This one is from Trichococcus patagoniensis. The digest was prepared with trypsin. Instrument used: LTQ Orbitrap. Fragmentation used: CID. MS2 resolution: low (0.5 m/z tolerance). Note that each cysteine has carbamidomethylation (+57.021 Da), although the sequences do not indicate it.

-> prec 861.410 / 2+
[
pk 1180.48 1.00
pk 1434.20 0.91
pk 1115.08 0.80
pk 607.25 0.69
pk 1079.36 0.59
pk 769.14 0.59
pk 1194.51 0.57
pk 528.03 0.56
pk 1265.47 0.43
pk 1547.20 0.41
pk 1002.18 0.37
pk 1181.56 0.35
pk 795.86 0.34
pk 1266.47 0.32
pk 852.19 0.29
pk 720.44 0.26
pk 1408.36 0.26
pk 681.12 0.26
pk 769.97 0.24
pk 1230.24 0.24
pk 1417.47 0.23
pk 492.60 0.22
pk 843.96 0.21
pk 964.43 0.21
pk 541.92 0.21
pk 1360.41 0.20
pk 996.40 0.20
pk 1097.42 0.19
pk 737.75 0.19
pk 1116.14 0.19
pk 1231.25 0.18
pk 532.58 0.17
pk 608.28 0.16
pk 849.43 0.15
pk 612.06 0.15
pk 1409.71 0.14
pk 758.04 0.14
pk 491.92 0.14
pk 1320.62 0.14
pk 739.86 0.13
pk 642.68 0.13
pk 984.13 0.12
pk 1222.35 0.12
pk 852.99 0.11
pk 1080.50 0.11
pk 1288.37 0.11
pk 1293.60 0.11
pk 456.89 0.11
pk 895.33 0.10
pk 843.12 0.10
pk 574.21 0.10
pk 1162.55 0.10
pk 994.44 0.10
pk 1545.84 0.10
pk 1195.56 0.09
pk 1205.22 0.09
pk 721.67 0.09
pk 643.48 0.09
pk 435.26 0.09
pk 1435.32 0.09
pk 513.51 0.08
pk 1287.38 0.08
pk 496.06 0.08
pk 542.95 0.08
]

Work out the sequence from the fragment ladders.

The precursor ion at m/z 861.410 carries charge 2+, so its neutral mass is 1720.805 Da.

y fragments, read from the C-terminus, starting with one water and one proton (19.018):
y? 435.26: +416.24 = a gap, not read here
y? 491.92: +56.66 = G
y? 607.25: +115.33 = D
y? 720.44: +113.19 = L/I
y? 849.43: +128.99 = E
y? 964.43: +115.00 = D
y? 1079.36: +114.93 = D
y? 1180.48: +101.12 = T
y? 1293.60: +113.12 = L/I
y? 1408.36: +114.76 = D
Between the last y ion and the whole peptide (MH+): 313.45 = a gap, not read here

b series | from N-terminus | start H+ (1.007):
b? 541.92: +540.91 = a gap, not read here
b? 758.04: +216.12 = a gap that fits D + T, or E + S (order open)
b? 1002.18: +244.14 = a gap that fits D + E, or F + P, or L/I + M, or M(+15.99) + P (order open)
b? 1230.24: +228.06 = a gap that fits D + L/I, or E + V, or M + P, or N + N (order open)
b? 1287.38: +57.14 = G
The gap from the last b ion to the whole peptide (MH+, less water) is 416.42, which corresponds to a gap, not read here

These singly charged ions give only part of the sequence: <gap 313.45>DLTDDELDG<gap 416.24>. Leu and Ile weigh the same, so both are written L.

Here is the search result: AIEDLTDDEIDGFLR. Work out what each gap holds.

313.45 = AIE (calculated 313.164)
416.24 = FLR (calculated 416.254)
Calculated mass 1720.816 Da; observed 1720.805 Da.

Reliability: highly likely
Peak labels: 435.26 = y3, 491.92 = y4, 541.92 = b5, 542.95 = b5 iso1, 607.25 = y5, 608.28 = y5 iso1, 720.44 = y6, 758.04 = b7, 769.14 = y13^2, 849.43 = y7, 852.19 = parent-H2O^2, 964.43 = y8, 984.13 = b9-H2O, 1002.18 = b9, 1079.36 = y9, 1080.50 = y9 iso1, 1097.42 = b10-H2O, 1180.48 = y10, 1181.56 = y10 iso1, 1230.24 = b11, 1231.25 = b11 iso1, 1287.38 = b12, 1293.60 = y11, 1408.36 = y12